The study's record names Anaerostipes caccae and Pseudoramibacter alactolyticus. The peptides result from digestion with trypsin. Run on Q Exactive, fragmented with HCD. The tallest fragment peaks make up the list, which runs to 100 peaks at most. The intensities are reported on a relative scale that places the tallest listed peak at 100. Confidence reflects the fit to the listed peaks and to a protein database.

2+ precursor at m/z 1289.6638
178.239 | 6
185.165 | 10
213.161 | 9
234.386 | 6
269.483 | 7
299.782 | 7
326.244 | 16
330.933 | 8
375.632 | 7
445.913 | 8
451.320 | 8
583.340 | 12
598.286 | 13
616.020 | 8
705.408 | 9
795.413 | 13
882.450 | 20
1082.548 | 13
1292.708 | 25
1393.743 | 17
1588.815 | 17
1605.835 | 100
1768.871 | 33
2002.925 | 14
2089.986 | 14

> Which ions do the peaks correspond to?
1605.835 (y14) | 1768.871 (y15) | 1292.708 (y11) | 882.450 (y7) | 1588.815 (y14-NH3) | 1393.743 (y12) | 326.244 (b3) | 2089.986 (y18) | 1082.548 (y9) | 795.413 (y6) | 583.340 (y4) | 185.165 (a2) | 213.161 (b2)

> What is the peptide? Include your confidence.
LVLYSSFYPDTPISISPDWLHK (confidence 99%)

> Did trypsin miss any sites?
The peptide contains none.